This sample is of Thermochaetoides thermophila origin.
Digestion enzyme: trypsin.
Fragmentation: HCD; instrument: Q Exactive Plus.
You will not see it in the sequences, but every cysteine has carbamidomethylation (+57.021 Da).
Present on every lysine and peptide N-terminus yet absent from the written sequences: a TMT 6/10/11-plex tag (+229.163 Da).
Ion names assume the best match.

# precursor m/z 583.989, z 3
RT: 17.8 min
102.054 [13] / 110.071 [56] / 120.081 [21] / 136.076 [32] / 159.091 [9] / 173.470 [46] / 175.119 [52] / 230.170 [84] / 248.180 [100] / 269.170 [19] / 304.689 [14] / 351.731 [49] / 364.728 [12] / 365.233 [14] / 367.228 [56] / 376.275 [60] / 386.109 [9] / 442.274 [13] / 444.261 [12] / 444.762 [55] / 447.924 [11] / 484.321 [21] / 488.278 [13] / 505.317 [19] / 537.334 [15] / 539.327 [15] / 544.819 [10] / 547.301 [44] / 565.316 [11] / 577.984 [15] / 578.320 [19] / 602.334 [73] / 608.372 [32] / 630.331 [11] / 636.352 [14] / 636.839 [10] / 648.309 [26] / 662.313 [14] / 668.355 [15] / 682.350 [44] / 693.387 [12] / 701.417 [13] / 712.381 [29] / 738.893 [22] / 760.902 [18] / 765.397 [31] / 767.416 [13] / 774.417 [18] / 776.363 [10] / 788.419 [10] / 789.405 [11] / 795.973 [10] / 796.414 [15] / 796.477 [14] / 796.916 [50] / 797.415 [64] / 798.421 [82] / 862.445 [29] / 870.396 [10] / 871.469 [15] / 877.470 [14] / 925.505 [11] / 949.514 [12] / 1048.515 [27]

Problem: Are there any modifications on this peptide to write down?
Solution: Nope.

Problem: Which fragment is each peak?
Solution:
y1: 175.12
y4: 547.30
y7: 862.45
y9: 1048.52
b2^2: 351.73
b4^2: 444.76
b5^2: 488.28
b6^2: 544.82
b7^2: 602.33
b8^2: 682.35
b9^2: 738.89
b10^2: 788.42
prec-H2O^3: 577.98
prec-NH3^3: 578.32
whole tag: 230.17

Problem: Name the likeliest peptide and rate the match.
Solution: KDADSLDCIVR (0.99)